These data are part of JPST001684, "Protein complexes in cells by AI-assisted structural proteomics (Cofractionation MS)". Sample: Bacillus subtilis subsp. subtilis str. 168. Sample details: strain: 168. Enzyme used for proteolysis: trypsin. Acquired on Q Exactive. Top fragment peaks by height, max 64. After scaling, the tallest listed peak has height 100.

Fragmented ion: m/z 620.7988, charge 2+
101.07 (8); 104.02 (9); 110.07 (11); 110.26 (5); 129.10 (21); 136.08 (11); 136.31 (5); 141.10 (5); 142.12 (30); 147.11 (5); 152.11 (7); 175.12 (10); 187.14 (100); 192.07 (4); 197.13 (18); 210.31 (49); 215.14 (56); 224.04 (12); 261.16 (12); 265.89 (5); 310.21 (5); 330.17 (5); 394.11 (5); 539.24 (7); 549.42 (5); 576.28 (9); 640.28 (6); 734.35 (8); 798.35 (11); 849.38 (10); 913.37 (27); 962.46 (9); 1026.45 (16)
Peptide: ITIDSATMM[+15.9949]NK, probability 0.55; or ITIDSATM[+15.9949]MNK, probability 0.40
The doubt is over which residue is modified.
Species: Bacillus subtilis
Peaks accounted for (top candidate):
147.11,y1
261.16,y2
539.24,y4
640.28,y5
798.35,y7
913.37,y8
1026.45,y9
215.14,b2
129.10,y1-H2O
576.28,y5-CH4SO
734.35,y7-CH4SO
849.38,y8-CH4SO
962.46,y9-CH4SO
197.13,b2-H2O
310.21,b3-H2O
187.14,a2
330.17,internal TID